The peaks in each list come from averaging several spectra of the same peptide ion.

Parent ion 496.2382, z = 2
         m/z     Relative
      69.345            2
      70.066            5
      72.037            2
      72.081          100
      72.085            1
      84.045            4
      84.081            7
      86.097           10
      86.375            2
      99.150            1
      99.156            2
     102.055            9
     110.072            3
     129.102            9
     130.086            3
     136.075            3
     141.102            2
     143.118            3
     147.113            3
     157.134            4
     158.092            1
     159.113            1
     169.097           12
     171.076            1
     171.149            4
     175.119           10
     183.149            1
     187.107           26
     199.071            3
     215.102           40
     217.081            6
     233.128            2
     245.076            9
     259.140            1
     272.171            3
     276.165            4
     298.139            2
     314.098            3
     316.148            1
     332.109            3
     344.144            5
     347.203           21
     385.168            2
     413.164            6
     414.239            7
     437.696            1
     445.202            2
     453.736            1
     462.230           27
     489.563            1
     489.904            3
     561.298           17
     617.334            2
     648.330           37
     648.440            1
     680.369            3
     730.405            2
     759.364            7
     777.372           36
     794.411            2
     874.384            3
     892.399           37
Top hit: VDESVDATR
Confidence in the match: almost certain
Modified residues: none
Chemical formula: C39H66N12O18
Theoretical neutral mass: 990.4618 Da
Residues the ladder does not order: none
Interpreted peaks: {"imm(V)": 72.08, "imm(E-H2O)": 84.05, "imm(E)": 102.06, "y1-NH3": 158.09, "y1": 175.12, "a2": 187.11, "int. ES-H2O": 199.07, "b2": 215.10, "int. ES": 217.08, "int. DE": 245.08, "y2-NH3": 259.14, "y2": 276.17, "int. DES-H2O": 314.10, "a3": 316.15, "int. DES": 332.11, "b3": 344.14, "y3": 347.20, "b4-H2O": 413.16, "y8-H2O^2": 437.70, "y4-NH3": 445.20, "y4": 462.23, "y5": 561.30, "y6": 648.33, "y7-H2O": 759.36, "y7": 777.37, "y8-H2O": 874.38, "y8": 892.40}

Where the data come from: The sample was obtained from Escherichia coli. Spectra were acquired by HCD fragmentation.